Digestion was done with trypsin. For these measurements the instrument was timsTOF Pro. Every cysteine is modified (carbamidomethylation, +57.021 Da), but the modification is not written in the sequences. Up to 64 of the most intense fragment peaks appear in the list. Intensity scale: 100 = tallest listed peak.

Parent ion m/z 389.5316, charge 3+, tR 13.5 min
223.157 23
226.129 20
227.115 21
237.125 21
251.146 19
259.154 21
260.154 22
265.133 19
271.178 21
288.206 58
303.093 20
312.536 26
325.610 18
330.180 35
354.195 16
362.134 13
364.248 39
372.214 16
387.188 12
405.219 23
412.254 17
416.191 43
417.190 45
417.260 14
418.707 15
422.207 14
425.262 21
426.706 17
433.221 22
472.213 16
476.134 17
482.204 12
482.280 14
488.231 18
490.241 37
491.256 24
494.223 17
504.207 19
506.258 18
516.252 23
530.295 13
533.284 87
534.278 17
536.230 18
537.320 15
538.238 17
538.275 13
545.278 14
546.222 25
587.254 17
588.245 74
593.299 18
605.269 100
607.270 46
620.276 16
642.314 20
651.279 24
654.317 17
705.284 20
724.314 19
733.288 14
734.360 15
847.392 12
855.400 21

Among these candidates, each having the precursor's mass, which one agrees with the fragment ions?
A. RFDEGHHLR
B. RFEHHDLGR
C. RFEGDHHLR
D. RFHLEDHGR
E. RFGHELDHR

C fits best. Match counts for b and y ions: 3 for A, 2 for B, 6 for C, 0 for D and 1 for E.

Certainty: 0.95
Fragment matches: 605.269 is b5, 588.245 is b5-NH3, 288.206 is y2, 416.191 is b3-NH3, 490.241 is b4, 405.219 is a3, 433.221 is b3, 425.262 is y3, 271.178 is y2-NH3, 724.314 is b6-H2O, 488.231 is b8-NH3^2+, 587.254 is b5-H2O, 734.360 is y6